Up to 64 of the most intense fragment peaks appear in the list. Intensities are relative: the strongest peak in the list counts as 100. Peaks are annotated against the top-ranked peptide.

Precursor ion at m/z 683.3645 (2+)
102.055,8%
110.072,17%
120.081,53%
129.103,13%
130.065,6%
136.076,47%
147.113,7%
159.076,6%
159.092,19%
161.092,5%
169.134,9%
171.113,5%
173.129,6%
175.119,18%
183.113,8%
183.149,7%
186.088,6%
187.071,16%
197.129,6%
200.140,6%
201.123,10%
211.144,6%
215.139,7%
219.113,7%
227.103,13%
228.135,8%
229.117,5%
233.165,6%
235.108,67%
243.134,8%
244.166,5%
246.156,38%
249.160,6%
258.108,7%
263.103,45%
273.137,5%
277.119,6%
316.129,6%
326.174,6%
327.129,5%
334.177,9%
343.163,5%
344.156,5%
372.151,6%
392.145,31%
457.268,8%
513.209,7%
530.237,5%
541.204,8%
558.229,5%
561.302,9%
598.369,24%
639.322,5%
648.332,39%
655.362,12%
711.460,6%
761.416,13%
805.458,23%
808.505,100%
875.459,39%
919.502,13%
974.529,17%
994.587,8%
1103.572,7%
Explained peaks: 175.119 is y(1) +R, 598.369 is y(5), 711.460 is y(6) +L, 808.505 is y(7) +P, 994.587 is y(8) +W, 187.071 is b(2) +GE, 258.108 is b(3) +A, 372.151 is b(4) +N, 558.229 is b(5) +W, 541.204 is b(5)-NH3, 159.076 is a(2), 344.156 is a(4), 530.237 is a(5), 102.055 is immonium E, 159.092 is immonium W
Rank 1: GEANWPLPVNIR
Est. probability: 99%
Modifications: none | Formula: C62H96N18O17 | Monoisotopic mass: 1364.7201 Da | Matched intensity: 26% | Backbone bonds with an ion: 7 of 11 | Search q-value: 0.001 | Neutral mass: 1364.714 Da | Peptide ends: one end was not made by the enzyme

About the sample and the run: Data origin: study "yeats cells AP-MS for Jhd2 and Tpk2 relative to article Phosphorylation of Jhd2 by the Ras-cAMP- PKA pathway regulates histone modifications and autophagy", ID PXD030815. The biological material was derived from Saccharomyces cerevisiae. The sample: material: affinity-purified protein complexes from cell lysate; medium: YPD rich medium; time: grown to OD600 1.0; extract: anti-FLAG or IgG bead affinity purification, on-bead trypsin digest. The sample was digested using trypsin. Acquired on Q Exactive HF with HCD.